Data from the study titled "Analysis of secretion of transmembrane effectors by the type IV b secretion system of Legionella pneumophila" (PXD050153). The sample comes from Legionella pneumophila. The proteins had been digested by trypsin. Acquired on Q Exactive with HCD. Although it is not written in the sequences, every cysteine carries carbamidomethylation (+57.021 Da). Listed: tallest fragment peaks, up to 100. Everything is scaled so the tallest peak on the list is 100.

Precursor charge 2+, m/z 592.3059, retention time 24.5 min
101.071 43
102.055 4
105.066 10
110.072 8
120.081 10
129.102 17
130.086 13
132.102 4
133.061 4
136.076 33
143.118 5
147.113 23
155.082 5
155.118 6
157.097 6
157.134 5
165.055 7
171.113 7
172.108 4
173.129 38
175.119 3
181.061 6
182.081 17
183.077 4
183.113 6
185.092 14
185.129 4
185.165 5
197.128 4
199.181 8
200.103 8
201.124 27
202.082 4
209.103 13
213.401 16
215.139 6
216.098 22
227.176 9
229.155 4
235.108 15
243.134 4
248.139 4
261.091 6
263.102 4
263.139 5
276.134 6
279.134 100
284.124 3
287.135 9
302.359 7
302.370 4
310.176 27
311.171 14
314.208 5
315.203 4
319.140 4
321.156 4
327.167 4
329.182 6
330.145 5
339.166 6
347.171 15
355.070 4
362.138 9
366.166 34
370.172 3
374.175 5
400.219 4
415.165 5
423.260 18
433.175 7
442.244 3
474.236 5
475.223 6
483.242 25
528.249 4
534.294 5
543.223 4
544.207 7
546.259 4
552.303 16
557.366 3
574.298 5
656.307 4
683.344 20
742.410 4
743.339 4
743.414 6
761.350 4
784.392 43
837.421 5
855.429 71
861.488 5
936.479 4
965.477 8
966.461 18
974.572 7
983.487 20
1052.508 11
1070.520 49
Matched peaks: 101.071 (Imm-Q); 102.055 (Imm-E); 129.102 (y1-H2O+); 130.086 (y1-NH3+); 136.076 (Imm-Y); 147.113 (y1+); 172.108 (int(QA-CO)); 173.129 (a2+); 183.113 (b2-H2O+); 200.103 (int(QA)); 201.124 (b2+); 215.139 (int(EL-CO)); 216.098 (int(SQ)); 243.134 (int(EL)); 261.091 (int(ME)); 287.135 (int(SQA)); 310.176 (y2+); 311.171 (b3-H2O+); 329.182 (b3+); 362.138 (int(TME)); 374.175 (int(MEL)); 400.219 (b4+); 423.260 (y3+); 433.175 (int(ATME)); 475.223 (int(TMEL)); 483.242 (y8-H2O++); 534.294 (y4-H2O+); 552.303 (y4+); 683.344 (y5+); 743.339 (b7-H2O+); 761.350 (b7+); 784.392 (y6+); 837.421 (y7-H2O+); 855.429 (y7+); 965.477 (y8-H2O+); 966.461 (y8-NH3+); 983.487 (y8+); 1052.508 (y9-H2O+); 1070.520 (y9+)
Candidate: ISQATMELYK [firm, 99%]
PTMs: none; Error: +1.5 ppm; Explained intensity: 57%; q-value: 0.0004